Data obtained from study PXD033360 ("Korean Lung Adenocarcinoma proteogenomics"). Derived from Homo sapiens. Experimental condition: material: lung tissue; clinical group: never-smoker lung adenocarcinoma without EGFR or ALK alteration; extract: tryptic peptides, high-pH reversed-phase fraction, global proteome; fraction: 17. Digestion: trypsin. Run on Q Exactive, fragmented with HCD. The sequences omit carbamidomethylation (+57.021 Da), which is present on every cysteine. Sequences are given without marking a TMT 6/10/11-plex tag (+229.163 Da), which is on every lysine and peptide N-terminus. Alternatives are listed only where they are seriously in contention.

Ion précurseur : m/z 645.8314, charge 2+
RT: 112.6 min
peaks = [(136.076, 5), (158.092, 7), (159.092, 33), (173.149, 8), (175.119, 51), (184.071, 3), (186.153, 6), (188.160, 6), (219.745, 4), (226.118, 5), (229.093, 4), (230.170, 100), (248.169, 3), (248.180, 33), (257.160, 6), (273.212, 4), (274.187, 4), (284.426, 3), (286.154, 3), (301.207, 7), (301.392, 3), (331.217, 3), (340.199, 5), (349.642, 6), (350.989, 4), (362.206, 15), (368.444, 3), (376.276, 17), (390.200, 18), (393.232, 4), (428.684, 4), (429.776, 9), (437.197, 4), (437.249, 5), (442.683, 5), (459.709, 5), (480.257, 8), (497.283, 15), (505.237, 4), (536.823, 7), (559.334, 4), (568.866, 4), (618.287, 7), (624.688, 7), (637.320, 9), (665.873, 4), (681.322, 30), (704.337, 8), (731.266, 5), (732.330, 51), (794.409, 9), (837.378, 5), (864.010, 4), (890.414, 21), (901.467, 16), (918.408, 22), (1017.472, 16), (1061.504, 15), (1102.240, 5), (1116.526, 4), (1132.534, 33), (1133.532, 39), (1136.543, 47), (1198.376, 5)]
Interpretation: CNNNWVVR
Confidence: confident, 99%
Molecular formula: C52[13C]4H88N17[15N]O15S
Matched intensity: 48%
Bonds covered: 6 of 7
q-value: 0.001
Order not fixed by the main ion series: none
Interpreted peaks:
158.092,y1-NH3
159.092,immonium W
175.119,y1
230.170,whole tag
257.160,y2-NH3
274.187,y2
362.206,a1
390.200,b1
559.334,y4
618.287,b3
637.320,parent-NH3 2+
704.337,a4
732.330,b4
890.414,a5
901.467,y7
918.408,b5
1017.472,b6